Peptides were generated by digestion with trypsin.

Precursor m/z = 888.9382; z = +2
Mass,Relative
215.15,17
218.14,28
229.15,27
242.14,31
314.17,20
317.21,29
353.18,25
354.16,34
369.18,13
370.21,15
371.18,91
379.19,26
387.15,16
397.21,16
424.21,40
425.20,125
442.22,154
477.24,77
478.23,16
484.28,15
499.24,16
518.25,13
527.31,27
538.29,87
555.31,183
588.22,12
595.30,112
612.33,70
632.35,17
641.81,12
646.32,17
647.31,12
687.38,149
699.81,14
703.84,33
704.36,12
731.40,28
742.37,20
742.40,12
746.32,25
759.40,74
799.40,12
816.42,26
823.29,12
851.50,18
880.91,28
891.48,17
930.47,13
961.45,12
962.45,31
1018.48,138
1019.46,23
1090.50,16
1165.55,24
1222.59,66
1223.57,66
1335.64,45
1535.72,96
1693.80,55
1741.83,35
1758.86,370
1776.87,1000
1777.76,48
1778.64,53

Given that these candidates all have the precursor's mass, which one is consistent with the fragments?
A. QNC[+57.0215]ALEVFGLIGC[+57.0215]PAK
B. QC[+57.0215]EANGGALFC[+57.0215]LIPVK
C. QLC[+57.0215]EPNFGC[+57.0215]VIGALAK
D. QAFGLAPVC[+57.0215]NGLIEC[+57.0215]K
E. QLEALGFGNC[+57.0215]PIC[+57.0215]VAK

Option E. Per candidate, the matched b and y ions number 2 for A, 0 for B, 1 for C, 0 for D and 16 for E.

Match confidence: confident
Assignments:
m/z 1776.87: prec
m/z 555.31: b5
m/z 442.22: b4
m/z 687.38: y6
m/z 1018.48: y9
m/z 425.20: b4-NH3
m/z 595.30: b6-NH3
m/z 1535.72: y14
m/z 371.18: b3
m/z 538.29: b5-NH3
m/z 477.24: y4
m/z 759.40: b7
m/z 612.33: b6
m/z 1222.59: y11
m/z 1335.64: y12
m/z 424.21: b4-H2O
m/z 354.16: b3-NH3
m/z 703.84: y13²⁺
m/z 242.14: b2
m/z 317.21: y3
m/z 218.14: y2
m/z 527.31: a5
m/z 816.42: b8
m/z 353.18: b3-H2O
m/z 1165.55: y10
m/z 742.37: b7-NH3
m/z 314.17: internal LEA
m/z 1090.50: b10
m/z 930.47: b9
m/z 799.40: b8-NH3
m/z 961.45: y8